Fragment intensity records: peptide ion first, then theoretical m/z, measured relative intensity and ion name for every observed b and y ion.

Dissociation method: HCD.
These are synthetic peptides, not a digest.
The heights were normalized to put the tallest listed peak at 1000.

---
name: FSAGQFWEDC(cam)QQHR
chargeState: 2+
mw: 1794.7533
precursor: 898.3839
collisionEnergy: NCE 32
mz_array: [1158.474, 972.395, 1305.543, 728.326, 843.353, 175.119, 312.178, 1490.623, 440.236, 781.334, 491.225, 745.815, 653.275, 235.108, 568.295, 579.741, 1433.602, 363.166, 824.850, 1561.660, 638.293, 717.304, 824.373, 953.415, 486.701, 1068.442, 1621.649]
intensity_array: [1000, 758, 737, 526, 508, 257, 224, 141, 133, 132, 132, 130, 118, 112, 93, 92, 68, 67, 66, 64, 51, 31, 24, 21, 17, 16, 10]
assignment: ["y8", "y7", "y9", "y5", "y6", "y1", "y2", "y11", "y3", "y12²⁺", "b5", "y11²⁺", "y9²⁺", "b2", "y4", "y8²⁺", "y10", "b4", "y13²⁺", "y12", "b6", "y10²⁺", "b7", "b8", "y7²⁺", "b9", "b13"]

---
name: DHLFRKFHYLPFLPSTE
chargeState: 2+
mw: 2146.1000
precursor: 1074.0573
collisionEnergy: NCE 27
mz_array: [857.964, 433.193, 1016.544, 790.398, 801.422, 1357.716, 903.482, 1000.531, 546.277, 679.362, 1244.632, 1203.604, 1081.569, 797.442, 906.491, 148.060, 944.510, 950.007, 366.177, 249.108]
intensity_array: [1000, 666, 517, 477, 365, 251, 139, 133, 129, 118, 115, 97, 90, 88, 78, 78, 67, 57, 49, 42]
assignment: ["b13²⁺", "y4", "y16²⁺", "y7", "b12²⁺", "b10", "y8", "b16²⁺", "y5", "b10²⁺", "b9", "y10", "b8", "b6", "b14²⁺", "y1", "b7", "b15²⁺", "b3", "y2"]

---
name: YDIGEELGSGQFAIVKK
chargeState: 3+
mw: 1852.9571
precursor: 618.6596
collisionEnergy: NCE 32
mz_array: [1034.599, 279.098, 731.899, 147.113, 275.208, 574.345, 788.441, 845.954, 374.276, 489.293, 1147.683, 517.803, 890.546, 558.397, 977.578, 487.360, 703.388, 705.466, 638.867]
intensity_array: [1000, 842, 613, 546, 502, 339, 338, 308, 291, 279, 271, 237, 202, 188, 181, 173, 172, 170, 149]
assignment: ["y10", "b2", "y14²⁺", "y1", "y2", "y11²⁺", "y15²⁺", "y16²⁺", "y3", "y9²⁺", "y11", "y10²⁺", "y8", "y5", "y9", "y4", "y13²⁺", "y6", "y12²⁺"]

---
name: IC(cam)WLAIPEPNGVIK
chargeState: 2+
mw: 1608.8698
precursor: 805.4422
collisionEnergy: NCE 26
mz_array: [853.478, 644.323, 1037.599, 966.562, 757.407, 460.201, 274.122, 1336.762, 1150.683, 627.382, 147.113, 573.285, 668.885, 748.900]
intensity_array: [1000, 252, 188, 181, 181, 128, 121, 97, 88, 86, 50, 48, 27, 25]
assignment: ["y8", "b5", "y10", "y9", "b6", "b3", "b2", "y12", "y11", "y6", "y1", "b4", "y12²⁺", "y13²⁺"]

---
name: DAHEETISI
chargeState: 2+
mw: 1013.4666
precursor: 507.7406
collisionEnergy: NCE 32
mz_array: [219.134, 683.263, 132.102, 582.215, 324.130, 453.173, 796.347, 883.379, 110.071, 442.193, 342.135, 332.218, 187.071]
intensity_array: [1000, 667, 566, 387, 322, 316, 110, 85, 85, 38, 27, 7, 5]
assignment: ["y2", "b6", "y1", "b5", "b3", "b4", "b7", "b8", "immonium H", "b8²⁺", "b6²⁺", "y3", "b2"]

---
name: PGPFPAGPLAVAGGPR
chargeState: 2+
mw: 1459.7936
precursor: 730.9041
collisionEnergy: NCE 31
mz_array: [1062.605, 531.806, 399.203, 894.516, 155.081, 252.134, 837.494, 965.553, 653.867, 682.378, 567.293, 457.252, 496.255, 605.341, 624.314, 556.320, 1209.674, 627.357, 175.119, 386.215, 1363.748, 905.488, 272.172, 740.441, 834.451]
intensity_array: [1000, 545, 417, 247, 242, 183, 182, 130, 128, 89, 74, 66, 64, 63, 61, 60, 50, 41, 37, 33, 20, 18, 18, 15, 15]
assignment: ["y12", "y12²⁺", "b4", "y10", "b2", "b3", "y9", "y11", "y14²⁺", "y15²⁺", "b6", "y5", "b5", "y13²⁺", "b7", "y6", "y13", "y7", "y1", "y4", "y15", "b10", "y2", "y8", "b9"]

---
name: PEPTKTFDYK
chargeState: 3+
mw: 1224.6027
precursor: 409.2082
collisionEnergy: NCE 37
mz_array: [310.176, 147.113, 227.103, 425.203, 673.319, 572.271, 801.414, 902.462, 324.155, 401.211, 451.735, 500.261, 327.676, 286.639]
intensity_array: [1000, 692, 466, 230, 211, 161, 89, 77, 22, 11, 11, 6, 5, 5]
assignment: ["y2", "y1", "b2", "y3", "y5", "y4", "y6", "y7", "b3", "y6²⁺", "y7²⁺", "y8²⁺", "b6²⁺", "y4²⁺"]

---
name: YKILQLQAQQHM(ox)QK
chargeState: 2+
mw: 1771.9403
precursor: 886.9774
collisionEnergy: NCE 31
mz_array: [405.250, 292.166, 886.420, 1127.563, 559.266, 1014.479, 422.207, 741.398, 1368.705, 1255.621, 518.334, 646.392, 684.856, 759.476, 815.383, 1351.748, 687.324, 805.446, 275.171, 813.925, 1214.689, 958.572, 1481.789, 1086.631, 749.895, 564.285, 1498.783, 628.314, 147.113]
intensity_array: [1000, 959, 518, 505, 503, 419, 395, 388, 359, 348, 340, 268, 262, 253, 232, 210, 185, 175, 148, 139, 128, 120, 105, 99, 93, 54, 48, 44, 40]
assignment: ["b3", "b2", "y7", "y9", "y4", "y8", "y3", "y12²⁺", "y11", "y10", "b4", "b5", "y11²⁺", "b6", "y6", "b11", "y5", "y13²⁺", "y2", "b13²⁺", "b10", "b8", "y12", "b9", "b12²⁺", "y9²⁺", "b12", "y10²⁺", "y1"]

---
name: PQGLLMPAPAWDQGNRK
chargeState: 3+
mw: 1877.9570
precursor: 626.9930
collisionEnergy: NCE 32
mz_array: [536.270, 640.349, 1071.533, 620.315, 602.337, 903.443, 717.364, 226.119, 1239.623, 509.308, 396.224, 808.439, 283.140, 147.113, 974.480, 685.835, 827.430, 452.225, 474.278, 891.459, 571.789, 1142.570, 976.528, 301.672]
intensity_array: [1000, 636, 626, 586, 392, 380, 350, 342, 338, 311, 289, 250, 226, 209, 209, 181, 177, 151, 125, 98, 95, 93, 70, 57]
assignment: ["y9²⁺", "b6", "y9", "y11²⁺", "y5", "y7", "y6", "b2", "y11", "b5", "b4", "b8", "b3", "y1", "y8", "y12²⁺", "y15²⁺", "y7²⁺", "y4", "y16²⁺", "y10²⁺", "y10", "b10", "y5²⁺"]

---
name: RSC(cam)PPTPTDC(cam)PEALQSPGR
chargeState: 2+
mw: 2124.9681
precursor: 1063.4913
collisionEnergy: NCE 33
mz_array: [1012.452, 1114.531, 728.405, 404.171, 861.909, 699.324, 954.500, 329.193, 1398.578, 1172.482, 1722.812, 416.225, 1427.658, 175.119, 244.140]
intensity_array: [1000, 987, 202, 149, 132, 112, 92, 85, 59, 49, 37, 34, 33, 28, 27]
assignment: ["b9", "y10", "y7", "b3", "y16²⁺", "b6", "y9", "y3", "b12", "b10", "y16", "y4", "y13", "y1", "b2"]

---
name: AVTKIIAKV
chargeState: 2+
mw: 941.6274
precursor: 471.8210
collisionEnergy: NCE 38
mz_array: [171.113, 246.181, 513.340, 317.218, 543.386, 430.302, 772.529, 626.424, 400.255, 118.086, 671.481, 272.160, 697.461, 386.768, 336.244, 413.281, 436.302, 825.556, 871.598, 257.173]
intensity_array: [1000, 825, 822, 638, 475, 470, 442, 341, 272, 260, 226, 222, 147, 133, 94, 83, 47, 21, 19, 16]
assignment: ["b2", "y2", "b5", "y3", "y5", "y4", "y7", "b6", "b4", "y1", "y6", "b3", "b7", "y7²⁺", "y6²⁺", "b8²⁺", "y8²⁺", "b8", "y8", "b5²⁺"]

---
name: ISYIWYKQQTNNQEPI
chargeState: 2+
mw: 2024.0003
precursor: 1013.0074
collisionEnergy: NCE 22
mz_array: [229.155, 898.934, 1796.860, 364.187, 834.412, 1210.625, 1362.665, 1199.601, 477.271, 826.413, 358.197, 1082.567, 132.102]
intensity_array: [1000, 487, 144, 123, 116, 114, 95, 94, 86, 82, 69, 68, 48]
assignment: ["y2", "b14²⁺", "b14", "b3", "b13²⁺", "b9", "y11", "y10", "b4", "b6", "y3", "b8", "y1"]